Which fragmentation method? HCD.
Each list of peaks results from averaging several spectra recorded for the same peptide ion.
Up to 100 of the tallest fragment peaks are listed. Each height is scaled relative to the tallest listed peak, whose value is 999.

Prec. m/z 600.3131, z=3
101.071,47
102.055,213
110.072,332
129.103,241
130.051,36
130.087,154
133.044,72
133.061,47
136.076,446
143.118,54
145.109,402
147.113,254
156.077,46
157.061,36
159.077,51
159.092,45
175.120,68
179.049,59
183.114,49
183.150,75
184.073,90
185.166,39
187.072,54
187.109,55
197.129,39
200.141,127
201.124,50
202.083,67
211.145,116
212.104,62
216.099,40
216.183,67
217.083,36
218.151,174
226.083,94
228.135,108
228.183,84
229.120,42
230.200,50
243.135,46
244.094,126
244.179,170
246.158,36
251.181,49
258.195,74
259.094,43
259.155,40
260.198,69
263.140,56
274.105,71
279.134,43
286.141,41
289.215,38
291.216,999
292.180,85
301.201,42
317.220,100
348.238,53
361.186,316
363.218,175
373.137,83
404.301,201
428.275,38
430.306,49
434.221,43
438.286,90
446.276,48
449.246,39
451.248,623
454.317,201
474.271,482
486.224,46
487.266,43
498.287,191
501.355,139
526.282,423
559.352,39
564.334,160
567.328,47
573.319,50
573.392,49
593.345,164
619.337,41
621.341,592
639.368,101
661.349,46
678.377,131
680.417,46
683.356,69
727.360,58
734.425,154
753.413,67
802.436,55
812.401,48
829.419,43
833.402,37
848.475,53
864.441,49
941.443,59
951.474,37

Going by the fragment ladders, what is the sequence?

Since the precursor at m/z 600.3131 has charge 3+, its neutral mass is 1797.917 Da.

y series, read from the C-terminus, beginning at water plus a proton (19.018):
y1 291.216: +272.198 = K(+144.10)
y ion 451.248: +160.032 = possibly C + G
y ion 564.334: +113.086 = L/I
y ion 678.377: +114.043 = N
y ion 864.441: +186.064 = possibly W, or A + D, or E + G
y ion 951.474: +87.033 = S
Last y ion to MH+: 847.45 = a stretch that the mass alone does not identify

b ladder from the N-terminus, baseline proton = 1.007:
b1 246.158: +245.151 = T with the terminal +144.10
b2 361.186: +115.028 = D
b3 474.271: +113.085 = L/I
b4 621.341: +147.070 = F
b5 734.425: +113.084 = L/I
b6 848.475: +114.050 = N

Partial sequence: (itraq4)-TDLFLNS<186.064>NL<160.032>K(itraq4). Any L could be I.

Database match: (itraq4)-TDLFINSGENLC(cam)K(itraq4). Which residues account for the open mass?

186.064: GE, 186.064 by calculation
160.032: C(cam), 160.031 by calculation
The peptide's calculated mass is 1797.917 Da.

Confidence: 99%
Marked peaks: 102.06 = E immonium; 133.04 = C(cam) immonium; 145.11 = intact tag; 246.16 = b1; 274.11 = int. SGE; 291.22 = y1; 361.19 = b2; 434.22 = y2-NH3; 446.28 = a3; 451.25 = y2; 474.27 = b3; 564.33 = y3; 593.35 = a4; 621.34 = b4; 661.35 = y4-NH3; 678.38 = y4; 734.43 = b5; 848.48 = b6; 864.44 = y6; 951.47 = y7